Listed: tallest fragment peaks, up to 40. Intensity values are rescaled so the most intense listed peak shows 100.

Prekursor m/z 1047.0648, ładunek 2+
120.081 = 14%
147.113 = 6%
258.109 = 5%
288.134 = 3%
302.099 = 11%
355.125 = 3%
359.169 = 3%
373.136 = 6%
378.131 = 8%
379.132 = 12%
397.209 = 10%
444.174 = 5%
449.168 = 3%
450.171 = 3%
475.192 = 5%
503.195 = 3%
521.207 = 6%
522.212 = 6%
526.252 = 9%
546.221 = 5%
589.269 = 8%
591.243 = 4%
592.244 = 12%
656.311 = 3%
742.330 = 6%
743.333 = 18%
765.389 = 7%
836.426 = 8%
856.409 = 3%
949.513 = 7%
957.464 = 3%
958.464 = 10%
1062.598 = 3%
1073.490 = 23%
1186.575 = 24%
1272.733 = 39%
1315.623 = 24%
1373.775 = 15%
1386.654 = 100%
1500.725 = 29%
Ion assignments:
ion	m/z
Imm-F	120.081
y1	147.113
b3-H2O	288.134
b4-H2O	359.169
y6	765.389
y7	836.426
y8	949.513
y9	1062.598
y11	1272.733
y12	1373.775
Proposed peptides:
1. GFTAETLTPLILATQNQFK: 90%
Bonds covered: 7 of 18
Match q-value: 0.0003
Taxon: Trichoplusia ni

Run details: Species listed for the study: Spodoptera frugiperda and Trichoplusia ni. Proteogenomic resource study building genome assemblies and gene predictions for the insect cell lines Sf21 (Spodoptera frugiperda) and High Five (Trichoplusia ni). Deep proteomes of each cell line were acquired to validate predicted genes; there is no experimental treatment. Sample details: strain: High Five; material: cells; extract: tryptic peptides, high pH reversed-phase prefractionated; method: MaxQuant Andromeda peak list, HCD FTMS. Digestion was done with trypsin. Fragment peaks have been charge-reduced to 1+ wherever their charge could be determined.